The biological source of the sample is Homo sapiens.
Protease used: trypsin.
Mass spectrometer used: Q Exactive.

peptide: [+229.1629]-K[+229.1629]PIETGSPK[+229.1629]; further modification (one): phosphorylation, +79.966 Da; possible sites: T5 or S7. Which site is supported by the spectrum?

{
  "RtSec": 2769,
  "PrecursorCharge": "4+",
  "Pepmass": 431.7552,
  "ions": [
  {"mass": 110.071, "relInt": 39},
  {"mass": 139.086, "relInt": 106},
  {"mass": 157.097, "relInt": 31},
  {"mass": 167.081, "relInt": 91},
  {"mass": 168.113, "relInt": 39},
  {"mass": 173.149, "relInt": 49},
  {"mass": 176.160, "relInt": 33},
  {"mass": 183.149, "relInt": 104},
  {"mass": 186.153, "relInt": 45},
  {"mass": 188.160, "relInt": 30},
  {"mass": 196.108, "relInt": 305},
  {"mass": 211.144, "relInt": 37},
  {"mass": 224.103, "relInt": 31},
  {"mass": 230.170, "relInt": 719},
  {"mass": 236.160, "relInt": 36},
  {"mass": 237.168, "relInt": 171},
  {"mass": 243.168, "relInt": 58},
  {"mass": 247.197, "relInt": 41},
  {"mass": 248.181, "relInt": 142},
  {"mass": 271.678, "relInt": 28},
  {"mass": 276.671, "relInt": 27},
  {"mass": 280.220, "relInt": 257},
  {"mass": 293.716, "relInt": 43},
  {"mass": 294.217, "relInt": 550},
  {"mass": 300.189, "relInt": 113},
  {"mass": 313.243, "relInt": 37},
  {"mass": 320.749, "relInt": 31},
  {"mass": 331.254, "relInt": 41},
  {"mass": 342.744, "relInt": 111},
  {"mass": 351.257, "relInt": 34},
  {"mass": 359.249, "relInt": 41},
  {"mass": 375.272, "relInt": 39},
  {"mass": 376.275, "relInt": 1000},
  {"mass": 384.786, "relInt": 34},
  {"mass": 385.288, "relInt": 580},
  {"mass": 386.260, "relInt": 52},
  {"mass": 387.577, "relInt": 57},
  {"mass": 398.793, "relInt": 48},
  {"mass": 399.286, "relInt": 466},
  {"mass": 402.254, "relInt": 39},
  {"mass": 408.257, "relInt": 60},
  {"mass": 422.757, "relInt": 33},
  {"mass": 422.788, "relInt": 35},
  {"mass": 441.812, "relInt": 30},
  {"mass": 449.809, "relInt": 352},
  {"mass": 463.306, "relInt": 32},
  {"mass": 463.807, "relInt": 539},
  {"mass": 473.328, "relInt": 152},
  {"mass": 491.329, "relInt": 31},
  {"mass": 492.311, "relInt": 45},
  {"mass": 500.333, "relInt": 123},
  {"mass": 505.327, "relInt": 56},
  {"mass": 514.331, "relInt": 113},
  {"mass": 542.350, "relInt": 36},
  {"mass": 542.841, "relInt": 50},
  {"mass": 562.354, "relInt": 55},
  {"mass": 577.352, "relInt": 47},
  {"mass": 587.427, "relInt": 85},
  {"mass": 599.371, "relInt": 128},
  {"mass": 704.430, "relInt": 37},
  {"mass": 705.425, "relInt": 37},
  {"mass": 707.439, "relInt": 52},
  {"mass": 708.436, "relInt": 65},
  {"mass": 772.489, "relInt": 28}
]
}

The ion evidence from b5(2+) at 514.331 and b6(2+) at 542.841 matches a modified S7 and not a modification on T5. With the modification at S7, the peptide reads [+229.1629]-K[+229.1629]PIETGS[+79.9663]PK[+229.1629].

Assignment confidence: 99%
What each peak is: internal PI-28 at 183.149, internal PI at 211.144, intact tag at 230.170, y2(2+) at 237.168, y3-98(2+) at 271.678, b1(2+) at 294.217, y4-98(2+) at 300.189, b2(2+) at 342.744, y1-17 at 359.249, y1 at 376.275, b3(2+) at 399.286, b4(2+) at 463.807, y2 at 473.328, b5-18(2+) at 505.327, b5(2+) at 514.331, y3-98 at 542.350, b6(2+) at 542.841, b7-98(2+) at 577.352, b1 at 587.427, y4-98 at 599.371